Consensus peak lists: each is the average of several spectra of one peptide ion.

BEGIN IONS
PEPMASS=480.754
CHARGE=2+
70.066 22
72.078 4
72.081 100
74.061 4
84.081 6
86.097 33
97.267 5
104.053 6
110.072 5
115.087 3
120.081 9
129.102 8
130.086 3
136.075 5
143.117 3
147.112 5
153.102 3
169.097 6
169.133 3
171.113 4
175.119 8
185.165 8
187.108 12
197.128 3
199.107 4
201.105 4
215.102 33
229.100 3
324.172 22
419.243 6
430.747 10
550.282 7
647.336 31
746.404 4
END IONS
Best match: VDVPMMLR
Estimated confidence: 99%
Protein's organism: Escherichia coli
Residues the ladder does not order: V1-D2, M6-L7
Peak assignments: 175.119 (y1), 419.243 (y3), 550.282 (y4), 647.336 (y5), 324.172 (y5^2), 746.404 (y6), 215.102 (b2), 187.108 (a2), 169.133 (int(VP-CO)), 197.128 (int(VP)), 201.105 (int(PM-CO)), 229.100 (int(PM)), 70.066 (Imm-P), 72.081 (Imm-V), 86.097 (Imm-L/I), 104.053 (Imm-M)

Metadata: The sample originates from Escherichia coli. Peptide fragmentation: HCD.